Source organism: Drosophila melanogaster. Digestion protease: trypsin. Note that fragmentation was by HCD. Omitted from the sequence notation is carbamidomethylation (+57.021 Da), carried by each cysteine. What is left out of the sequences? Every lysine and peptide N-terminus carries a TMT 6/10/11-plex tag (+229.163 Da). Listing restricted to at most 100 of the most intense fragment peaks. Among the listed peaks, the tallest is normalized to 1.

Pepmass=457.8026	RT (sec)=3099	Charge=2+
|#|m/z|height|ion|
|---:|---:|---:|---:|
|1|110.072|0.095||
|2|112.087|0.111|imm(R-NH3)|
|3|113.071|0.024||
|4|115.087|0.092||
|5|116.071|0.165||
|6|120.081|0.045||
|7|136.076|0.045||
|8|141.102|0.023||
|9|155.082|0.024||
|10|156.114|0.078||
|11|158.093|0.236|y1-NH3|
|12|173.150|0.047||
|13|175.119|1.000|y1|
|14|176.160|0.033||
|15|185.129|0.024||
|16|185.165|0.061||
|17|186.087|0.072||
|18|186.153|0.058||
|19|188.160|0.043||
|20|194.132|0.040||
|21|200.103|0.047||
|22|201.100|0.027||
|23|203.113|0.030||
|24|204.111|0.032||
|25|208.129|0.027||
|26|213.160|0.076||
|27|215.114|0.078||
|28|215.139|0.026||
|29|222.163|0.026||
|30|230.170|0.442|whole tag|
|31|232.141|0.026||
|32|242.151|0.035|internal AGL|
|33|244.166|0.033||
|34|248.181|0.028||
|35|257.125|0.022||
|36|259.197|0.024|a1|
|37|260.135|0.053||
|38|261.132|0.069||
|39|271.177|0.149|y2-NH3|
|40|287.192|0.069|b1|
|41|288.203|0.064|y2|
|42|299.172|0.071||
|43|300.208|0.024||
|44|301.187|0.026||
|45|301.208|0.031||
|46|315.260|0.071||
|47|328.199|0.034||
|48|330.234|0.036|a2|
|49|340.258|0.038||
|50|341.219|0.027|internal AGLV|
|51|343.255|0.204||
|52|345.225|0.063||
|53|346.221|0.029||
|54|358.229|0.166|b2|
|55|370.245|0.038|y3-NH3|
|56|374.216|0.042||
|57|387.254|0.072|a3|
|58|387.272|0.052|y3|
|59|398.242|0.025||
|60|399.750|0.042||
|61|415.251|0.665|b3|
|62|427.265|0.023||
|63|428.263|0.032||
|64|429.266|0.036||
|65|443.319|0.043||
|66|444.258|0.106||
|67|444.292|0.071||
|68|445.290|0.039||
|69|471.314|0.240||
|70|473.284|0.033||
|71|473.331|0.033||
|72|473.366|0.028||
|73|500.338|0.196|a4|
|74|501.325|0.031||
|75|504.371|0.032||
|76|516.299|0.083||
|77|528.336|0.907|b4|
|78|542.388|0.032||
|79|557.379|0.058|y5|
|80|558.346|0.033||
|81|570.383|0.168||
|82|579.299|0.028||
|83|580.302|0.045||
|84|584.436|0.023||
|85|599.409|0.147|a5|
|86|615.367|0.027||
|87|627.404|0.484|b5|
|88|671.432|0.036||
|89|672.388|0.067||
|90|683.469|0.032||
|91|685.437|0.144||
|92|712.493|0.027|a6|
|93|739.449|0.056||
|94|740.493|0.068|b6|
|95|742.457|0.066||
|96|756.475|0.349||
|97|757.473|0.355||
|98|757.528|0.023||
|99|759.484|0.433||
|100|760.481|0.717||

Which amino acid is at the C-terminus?
Residue: arginine (R).

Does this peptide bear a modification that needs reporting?
Nope.

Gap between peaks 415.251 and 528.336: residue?
gap=113.085; residue=leucine or isoleucine (L/I); residue mass=113.084

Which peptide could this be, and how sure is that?
GAGLVLR
Posterior probability: 95%

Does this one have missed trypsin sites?
No missed sites.

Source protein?
Receptor mediated endocytosis 8, isoform A (Rme-8, A1Z7S0), residues 585 to 591; number of other genes with the same peptide: 1.

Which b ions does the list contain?
b1, b2, b3, b4, b5 and b6.

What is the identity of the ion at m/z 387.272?
m/z 387.272 is labelled y3, which refers to the last 3 residues (VLR), charge 1+.